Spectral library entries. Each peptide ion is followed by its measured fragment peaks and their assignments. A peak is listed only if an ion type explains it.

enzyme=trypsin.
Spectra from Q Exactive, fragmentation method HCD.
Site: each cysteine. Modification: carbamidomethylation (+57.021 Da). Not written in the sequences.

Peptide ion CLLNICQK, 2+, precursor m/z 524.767
101.071 7 immonium Q
129.103 26 y1-H2O
130.087 16 y1-NH3
133.043 19 a1
147.113 25 y1
228.137 9 internal-LN
246.127 100 a2
274.122 29 b2
387.208 9 b3
435.203 23 y3
548.287 11 y4
662.328 27 y5
775.414 50 y6
Probability: 99%